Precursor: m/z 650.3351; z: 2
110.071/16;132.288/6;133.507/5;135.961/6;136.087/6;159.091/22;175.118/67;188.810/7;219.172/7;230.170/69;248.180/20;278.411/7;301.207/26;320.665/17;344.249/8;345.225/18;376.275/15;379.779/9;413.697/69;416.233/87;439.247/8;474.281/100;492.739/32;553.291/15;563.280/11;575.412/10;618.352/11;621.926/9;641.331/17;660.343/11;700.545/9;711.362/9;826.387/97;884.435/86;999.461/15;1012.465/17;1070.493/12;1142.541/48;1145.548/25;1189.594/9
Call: [+229.1629]-ADHSADWLR
Match probability: 99%
Could also be: none close
Mods: a TMT 6/10/11-plex tag on the N-terminus | Calculated monoisotopic mass: 1298.6570 Da | Backbone bonds with an ion: 8 of 8 | Species: Felis catus | Observed mass: 1298.656 Da | Order taken from the database: none
Peak labels:
110.071 immonium H
159.091 immonium W
175.118 y1+
230.170 whole tag
301.207 b1+
320.665 b4++
413.697 b6++
416.233 b2+
474.281 y3+
553.291 b3+
563.280 b8++
641.331 precursor-H2O++
660.343 y5+
711.362 b5+
826.387 b6+
884.435 y7+
999.461 y8+
1012.465 b7+

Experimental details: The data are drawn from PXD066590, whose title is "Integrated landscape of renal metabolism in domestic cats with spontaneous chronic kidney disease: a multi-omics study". The specimen is from Felis catus. Experimental condition: material: kidney cortex. The proteins had been digested by trypsin. For these measurements the instrument was Orbitrap Fusion Lumos.